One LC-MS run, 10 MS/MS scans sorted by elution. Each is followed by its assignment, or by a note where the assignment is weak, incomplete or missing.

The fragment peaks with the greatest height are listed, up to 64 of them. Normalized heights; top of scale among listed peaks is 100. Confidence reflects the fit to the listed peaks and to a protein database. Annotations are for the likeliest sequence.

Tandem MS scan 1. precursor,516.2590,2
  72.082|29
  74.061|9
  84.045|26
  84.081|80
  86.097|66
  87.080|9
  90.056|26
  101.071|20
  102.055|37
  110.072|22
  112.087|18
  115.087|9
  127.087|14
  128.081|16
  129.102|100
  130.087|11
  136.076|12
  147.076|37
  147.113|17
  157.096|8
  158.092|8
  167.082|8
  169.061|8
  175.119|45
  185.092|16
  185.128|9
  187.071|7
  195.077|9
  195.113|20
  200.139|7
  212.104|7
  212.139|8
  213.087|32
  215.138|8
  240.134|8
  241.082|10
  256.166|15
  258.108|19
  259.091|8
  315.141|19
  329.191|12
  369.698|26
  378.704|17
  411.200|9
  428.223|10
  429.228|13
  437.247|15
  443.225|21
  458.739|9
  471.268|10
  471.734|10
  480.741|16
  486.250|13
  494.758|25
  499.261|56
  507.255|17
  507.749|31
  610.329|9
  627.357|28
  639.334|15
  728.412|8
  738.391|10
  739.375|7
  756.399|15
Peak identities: E-H2O immonium (84.045), K-NH3 immonium (84.081), L/I immonium (86.097), y1 (90.056), E immonium (102.055), R-NH3 immonium (112.087), y2 (147.076), y3-H2O (258.108), b2 (315.141), b6-H2O²⁺ (369.698), b6²⁺ (378.704), b3-NH3 (411.200), b3 (428.223), y8²⁺ (437.247), b7²⁺ (443.225), a4 (471.268), b8²⁺ (471.734), b4 (499.261), parent-H2O²⁺ (507.255), parent-NH3²⁺ (507.749), b5-NH3 (610.329), b5 (627.357), b6-H2O (738.391), b6-NH3 (739.375), b6 (756.399)
Possible sequences:
- [+43.0058]-DRIAKEEGA: 0.90
Taxon: Mus musculus
Neutral mass: 1030.503 Da

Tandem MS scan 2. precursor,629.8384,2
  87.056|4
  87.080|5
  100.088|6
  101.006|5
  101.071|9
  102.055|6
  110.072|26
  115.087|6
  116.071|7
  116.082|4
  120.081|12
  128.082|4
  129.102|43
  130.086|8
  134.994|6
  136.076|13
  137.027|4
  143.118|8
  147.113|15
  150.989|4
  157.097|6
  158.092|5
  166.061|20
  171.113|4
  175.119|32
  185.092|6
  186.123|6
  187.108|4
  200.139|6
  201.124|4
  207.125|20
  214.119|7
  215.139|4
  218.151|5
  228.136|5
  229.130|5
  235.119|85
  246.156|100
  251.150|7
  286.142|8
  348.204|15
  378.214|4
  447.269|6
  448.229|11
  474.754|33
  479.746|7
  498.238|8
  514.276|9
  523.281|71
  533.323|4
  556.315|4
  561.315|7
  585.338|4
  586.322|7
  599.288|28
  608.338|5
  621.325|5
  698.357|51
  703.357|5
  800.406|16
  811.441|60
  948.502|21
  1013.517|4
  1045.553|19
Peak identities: H immonium (110.072), y1-NH3 (158.092), y1 (175.119), a2 (186.123), internal VT (201.124), internal PH-CO (207.125), b2 (214.119), y2-NH3 (229.130), internal PH (235.119), y2 (246.156), internal HL (251.150), internal IPH (348.204), internal PHLV (447.269), b4 (448.229), y8²⁺ (474.754), y4 (498.238), y9-H2O²⁺ (514.276), y9²⁺ (523.281), a5 (533.323), b5 (561.315), y5 (599.288), parent-NH3²⁺ (621.325), y6 (698.357), y7 (811.441), y8 (948.502), b9 (1013.517), y9 (1045.553)
Possible sequences:
- [+43.0058]-GIPHLVTHDAR: 0.80
- other: 0.20
Neutral mass: 1257.662 Da

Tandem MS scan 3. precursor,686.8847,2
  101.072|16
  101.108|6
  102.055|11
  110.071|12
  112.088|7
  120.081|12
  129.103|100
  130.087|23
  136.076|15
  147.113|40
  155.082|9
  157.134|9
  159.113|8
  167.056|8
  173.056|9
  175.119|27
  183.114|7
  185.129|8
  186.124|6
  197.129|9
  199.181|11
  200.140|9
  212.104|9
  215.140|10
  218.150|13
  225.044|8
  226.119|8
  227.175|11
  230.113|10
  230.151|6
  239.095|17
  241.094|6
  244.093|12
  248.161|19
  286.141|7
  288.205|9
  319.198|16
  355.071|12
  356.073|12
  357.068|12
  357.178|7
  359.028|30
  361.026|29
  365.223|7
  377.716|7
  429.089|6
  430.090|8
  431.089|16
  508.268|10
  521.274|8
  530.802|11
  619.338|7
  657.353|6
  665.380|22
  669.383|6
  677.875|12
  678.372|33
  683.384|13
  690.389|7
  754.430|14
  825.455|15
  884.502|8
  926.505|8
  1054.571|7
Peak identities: Q immonium (101.072), K immonium (101.108), E immonium (102.055), R-NH3 immonium (112.088), a1 (129.103), y1-NH3 (130.087), y1 (147.113), y2-H2O (200.140), y2 (218.150), y3 (319.198), b7²⁺ (377.716), y6 (619.338), b6-H2O (665.380), parent-H2O²⁺ (677.875), parent-NH3²⁺ (678.372), b6 (683.384), y7 (690.389), b7 (754.430), b8 (825.455), b9 (926.505), b10 (1054.571)
Possible sequences:
- [+43.0058]-LREAGIAATQTAK: 0.65
- other: 0.35
Neutral mass: 1371.755 Da

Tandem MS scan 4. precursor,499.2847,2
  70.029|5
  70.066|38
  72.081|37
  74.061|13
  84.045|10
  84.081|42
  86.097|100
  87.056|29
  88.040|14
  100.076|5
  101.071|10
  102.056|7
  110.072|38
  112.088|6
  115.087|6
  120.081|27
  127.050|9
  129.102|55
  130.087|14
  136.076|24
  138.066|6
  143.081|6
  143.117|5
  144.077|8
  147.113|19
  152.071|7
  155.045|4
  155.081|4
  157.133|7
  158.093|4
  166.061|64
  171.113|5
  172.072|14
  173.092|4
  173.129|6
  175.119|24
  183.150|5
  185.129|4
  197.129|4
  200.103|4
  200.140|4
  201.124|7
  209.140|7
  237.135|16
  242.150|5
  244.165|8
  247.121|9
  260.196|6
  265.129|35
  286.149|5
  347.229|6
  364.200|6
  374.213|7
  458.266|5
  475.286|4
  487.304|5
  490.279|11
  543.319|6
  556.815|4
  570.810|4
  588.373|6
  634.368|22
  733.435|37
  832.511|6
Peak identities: V immonium (72.081), Q-NH3 immonium (84.045), L/I immonium (86.097), Q immonium (101.071), H immonium (110.072), R-NH3 immonium (112.088), F immonium (120.081), a1 (138.066), internal IA-CO (157.133), y1-NH3 (158.093), b1 (166.061), y1 (175.119), internal IA (185.129), internal AQ (200.103), a2 (237.135), b2-H2O (247.121), b2 (265.129), y2-NH3 (286.149), b3 (364.200), y3 (374.213), y4 (487.304), parent-H2O²⁺ (490.279), y5 (634.368), y6 (733.435), y7 (832.511)
Possible sequences:
- [+27.9949]-HVVFIAQR: 0.85
- other: 0.15
Taxon: Mus musculus
Neutral mass: 996.555 Da

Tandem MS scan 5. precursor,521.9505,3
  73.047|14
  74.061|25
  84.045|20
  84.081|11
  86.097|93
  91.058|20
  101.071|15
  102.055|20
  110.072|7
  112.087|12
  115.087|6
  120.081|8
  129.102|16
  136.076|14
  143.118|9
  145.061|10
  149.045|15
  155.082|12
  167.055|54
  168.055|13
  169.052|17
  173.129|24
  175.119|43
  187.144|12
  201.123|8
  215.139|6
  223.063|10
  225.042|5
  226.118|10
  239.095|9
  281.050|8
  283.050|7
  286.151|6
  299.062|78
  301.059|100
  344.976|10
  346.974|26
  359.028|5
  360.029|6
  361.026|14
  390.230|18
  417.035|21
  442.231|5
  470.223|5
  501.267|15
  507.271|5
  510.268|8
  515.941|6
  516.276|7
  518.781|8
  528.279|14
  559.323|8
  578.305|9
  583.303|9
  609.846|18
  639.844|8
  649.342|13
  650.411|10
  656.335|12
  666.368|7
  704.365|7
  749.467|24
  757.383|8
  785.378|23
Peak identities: T immonium (74.061), E-H2O immonium (84.045), L/I immonium (86.097), Q immonium (101.071), a1 (102.055), R-NH3 immonium (112.087), Y immonium (136.076), y1 (175.119), b2 (286.151), y6²⁺ (390.230), internal QEIA (442.231), b4-H2O (510.268), parent-H2O³⁺ (515.941), parent-NH3³⁺ (516.276), y8²⁺ (518.781), b4 (528.279), y4-NH3 (578.305), y9²⁺ (583.303), y10²⁺ (639.844), y5-NH3 (649.342), b5 (656.335), y5 (666.368), a6 (757.383), b6 (785.378)
Possible sequences:
- [+27.9949]-TRLEQEIATYRR: 0.80
- other: 0.20
Neutral mass: 1562.830 Da

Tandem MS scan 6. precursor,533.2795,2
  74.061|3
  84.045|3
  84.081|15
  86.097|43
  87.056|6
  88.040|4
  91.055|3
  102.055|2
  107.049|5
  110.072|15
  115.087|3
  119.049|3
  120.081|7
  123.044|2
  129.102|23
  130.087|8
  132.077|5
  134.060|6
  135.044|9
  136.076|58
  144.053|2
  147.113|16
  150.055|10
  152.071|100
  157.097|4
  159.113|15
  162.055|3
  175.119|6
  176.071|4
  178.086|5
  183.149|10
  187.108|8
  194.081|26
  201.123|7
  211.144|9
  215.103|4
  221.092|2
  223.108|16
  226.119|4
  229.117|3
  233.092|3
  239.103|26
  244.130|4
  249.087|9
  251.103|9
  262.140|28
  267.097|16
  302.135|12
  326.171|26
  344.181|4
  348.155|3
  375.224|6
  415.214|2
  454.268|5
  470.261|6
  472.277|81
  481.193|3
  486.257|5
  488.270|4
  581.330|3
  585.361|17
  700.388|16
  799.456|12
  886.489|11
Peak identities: nothing assigned
Possible sequences: no reliable match
Neutral mass: 1064.544 Da

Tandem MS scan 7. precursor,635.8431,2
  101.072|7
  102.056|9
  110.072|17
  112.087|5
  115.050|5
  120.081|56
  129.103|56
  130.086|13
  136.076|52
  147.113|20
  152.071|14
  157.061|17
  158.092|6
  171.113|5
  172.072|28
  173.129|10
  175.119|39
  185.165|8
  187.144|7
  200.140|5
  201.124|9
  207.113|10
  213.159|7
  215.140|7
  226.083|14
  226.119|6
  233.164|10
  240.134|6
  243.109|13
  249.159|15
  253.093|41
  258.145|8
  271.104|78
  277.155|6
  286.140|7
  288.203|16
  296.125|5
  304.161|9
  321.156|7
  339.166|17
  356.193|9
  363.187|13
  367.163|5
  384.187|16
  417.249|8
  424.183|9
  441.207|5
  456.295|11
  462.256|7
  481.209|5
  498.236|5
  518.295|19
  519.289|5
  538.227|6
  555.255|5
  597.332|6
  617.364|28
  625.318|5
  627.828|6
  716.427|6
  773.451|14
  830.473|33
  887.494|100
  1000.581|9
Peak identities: E immonium (102.056), R-NH3 immonium (112.087), internal GG (115.050), b2 (157.061), y1-NH3 (158.092), internal LG (171.113), internal GN (172.072), internal VT-CO (173.129), y1 (175.119), internal TI-CO (187.144), internal VT (201.124), internal TI (215.140), a3 (243.109), b3-H2O (253.093), b3 (271.104), y2 (304.161), a4 (356.193), b4-NH3 (367.163), b4 (384.187), y3 (417.249), b5-NH3 (424.183), b5 (441.207), b6-NH3 (481.209), b6 (498.236), y4 (518.295), b7-NH3 (538.227), b7 (555.255), y5 (617.364), y6 (716.427), y7 (773.451), y8 (830.473), y9 (887.494), y10 (1000.581)
Possible sequences:
- [+27.9949]-AGNLGGGVVTIER: 0.80
- other: 0.20
Neutral mass: 1269.672 Da

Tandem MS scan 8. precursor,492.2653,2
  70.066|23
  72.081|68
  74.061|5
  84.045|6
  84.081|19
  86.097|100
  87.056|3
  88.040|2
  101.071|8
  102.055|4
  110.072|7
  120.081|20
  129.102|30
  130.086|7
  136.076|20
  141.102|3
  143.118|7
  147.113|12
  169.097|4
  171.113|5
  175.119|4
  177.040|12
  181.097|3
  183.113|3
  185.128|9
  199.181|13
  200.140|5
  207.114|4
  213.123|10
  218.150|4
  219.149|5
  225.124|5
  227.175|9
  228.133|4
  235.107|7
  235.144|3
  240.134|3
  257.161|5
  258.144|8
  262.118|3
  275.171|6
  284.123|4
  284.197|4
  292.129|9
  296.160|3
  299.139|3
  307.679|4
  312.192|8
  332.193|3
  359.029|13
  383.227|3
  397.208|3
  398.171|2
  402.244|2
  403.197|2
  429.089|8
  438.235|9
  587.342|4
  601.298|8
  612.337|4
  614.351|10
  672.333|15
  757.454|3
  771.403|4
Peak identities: V immonium (72.081), Q-NH3 immonium (84.045), K-NH3 immonium (84.081), L/I immonium (86.097), Q immonium (101.071), y1-H2O (129.102), y1-NH3 (130.086), Y immonium (136.076), internal VA-CO (143.118), y1 (147.113), internal VA (171.113), a2 (185.128), internal AY-CO (207.114), b2 (213.123), internal AY (235.107), y2-H2O (257.161), y2-NH3 (258.144), y2 (275.171), a3 (284.197), internal YQ (292.129), b3 (312.192), b4 (383.227), internal AYY (398.171), y3 (438.235), y4 (601.298), y5 (672.333), y6 (771.403)
Possible sequences:
- [+27.9949]-ALVAYYQK: 0.90
Taxon: Mus musculus
Neutral mass: 982.516 Da

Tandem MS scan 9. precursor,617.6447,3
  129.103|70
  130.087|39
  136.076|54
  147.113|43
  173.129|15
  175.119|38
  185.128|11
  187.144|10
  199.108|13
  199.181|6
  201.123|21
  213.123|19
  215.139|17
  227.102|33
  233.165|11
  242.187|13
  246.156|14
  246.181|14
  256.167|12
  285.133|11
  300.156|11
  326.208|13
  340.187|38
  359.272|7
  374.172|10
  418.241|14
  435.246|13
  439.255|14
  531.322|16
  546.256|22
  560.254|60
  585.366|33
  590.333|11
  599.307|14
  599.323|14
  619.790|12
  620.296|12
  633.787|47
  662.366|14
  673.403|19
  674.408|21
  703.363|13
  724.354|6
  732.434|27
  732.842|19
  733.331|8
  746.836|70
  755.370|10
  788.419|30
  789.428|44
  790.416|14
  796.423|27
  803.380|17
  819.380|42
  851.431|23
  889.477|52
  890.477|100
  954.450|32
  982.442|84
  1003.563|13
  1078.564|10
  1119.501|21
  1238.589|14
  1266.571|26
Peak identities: y1-H2O (129.103), y1-NH3 (130.087), Y immonium (136.076), y1 (147.113), y2 (246.181), internal PEL (340.187), internal FPE (374.172), y7²⁺ (435.246), internal PELV (439.255), b8²⁺ (560.254), y5 (585.366), b9²⁺ (633.787), y6 (732.434), b11²⁺ (746.836), b12²⁺ (803.380), b6 (819.380), a7 (954.450), b7 (982.442), b8 (1119.501), b9 (1266.571)
Possible sequences:
- [+27.9949]-VREWYGYHFPELVK: 0.45
- other: 0.55
Neutral mass: 1849.912 Da

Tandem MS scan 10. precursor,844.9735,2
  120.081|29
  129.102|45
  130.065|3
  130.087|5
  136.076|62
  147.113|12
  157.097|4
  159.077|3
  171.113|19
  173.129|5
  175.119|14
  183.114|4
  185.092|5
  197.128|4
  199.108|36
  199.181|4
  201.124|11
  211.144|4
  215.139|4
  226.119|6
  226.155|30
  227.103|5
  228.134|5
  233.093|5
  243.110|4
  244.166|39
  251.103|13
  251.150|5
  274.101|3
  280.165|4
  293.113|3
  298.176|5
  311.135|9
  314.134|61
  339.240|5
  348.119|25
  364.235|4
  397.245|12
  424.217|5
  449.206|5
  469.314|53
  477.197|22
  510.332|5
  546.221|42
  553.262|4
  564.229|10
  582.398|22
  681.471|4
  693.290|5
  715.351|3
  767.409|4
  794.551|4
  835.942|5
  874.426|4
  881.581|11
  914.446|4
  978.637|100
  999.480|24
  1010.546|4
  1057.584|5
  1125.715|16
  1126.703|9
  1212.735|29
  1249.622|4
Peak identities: F immonium (120.081), y1-H2O (129.102), y1-NH3 (130.087), Y immonium (136.076), y1 (147.113), internal PS-CO (157.097), a2 (171.113), internal SL-CO (173.129), internal SL-H2O (183.114), internal PS (185.092), b2 (199.108), internal SL (201.124), internal LP (211.144), y2-H2O (226.155), internal YS-H2O (233.093), y2 (244.166), internal YS (251.103), internal PSL-H2O (280.165), internal PSL (298.176), b3 (314.134), internal LPK (339.240), internal PSLV (397.245), a4 (449.206), y4 (469.314), b4 (477.197), internal PSLVL (510.332), b5-H2O (546.221), b5 (564.229), y5 (582.398), y6 (681.471), b6-H2O (693.290), y7 (794.551), y8 (881.581), y9 (978.637), y11 (1212.735)
Possible sequences:
- [+27.9949]-GIDYSFPSLVLPKPK: 0.90
Taxon: Mus musculus
Neutral mass: 1687.932 Da

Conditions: The sample comes from Mus musculus. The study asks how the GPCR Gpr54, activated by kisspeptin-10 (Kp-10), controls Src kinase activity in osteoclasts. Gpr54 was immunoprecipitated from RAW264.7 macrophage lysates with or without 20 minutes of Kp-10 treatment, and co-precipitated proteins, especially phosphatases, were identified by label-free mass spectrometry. Conditions of this sample: strain: RAW264.7; material: macrophage cell line whole-cell lysate; time: 20 minutes; extract: anti-Gpr54 immunoprecipitation, on-bead tryptic digest. Enzyme: trypsin. Peptides were fragmented with HCD and the spectra were recorded on Q Exactive.